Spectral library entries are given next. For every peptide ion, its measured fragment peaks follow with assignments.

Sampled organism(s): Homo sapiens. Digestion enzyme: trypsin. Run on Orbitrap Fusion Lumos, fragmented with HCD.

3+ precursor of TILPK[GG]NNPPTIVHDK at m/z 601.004
```text
157.5398, 4
178.2118, 27
187.1259, 6
187.1437, 100 a2
215.1386, 51 b2
247.7452, 4
253.0916, 4 int. HD
262.1399, 7 y2
328.2201, 6 b3
340.1955, 5 int. PK[GG]
351.0580, 4
399.1985, 18 y3
400.1970, 4
453.7566, 26 y8(2+)
498.2679, 9 y4
519.7225, 5
551.2547, 7
568.2847, 24 int. PK[GG]NN
592.3410, 9
608.3012, 7
611.3534, 8 y5
619.3215, 5
638.6403, 6
656.8260, 13
664.3431, 11
681.3720, 19
712.4014, 6 y6
728.3900, 5 y12-H2O(2+)
728.8800, 17 y12-NH3(2+)
737.3957, 49 y12(2+)
738.9114, 5
785.4274, 13 y13-NH3(2+)
791.4446, 6 y7-H2O
793.9366, 25 y13(2+)
809.4525, 30 y7
831.4942, 6
906.5029, 39 y8
1058.5581, 6
1075.5836, 5
1134.5897, 13 y10
```
Confidence: 99%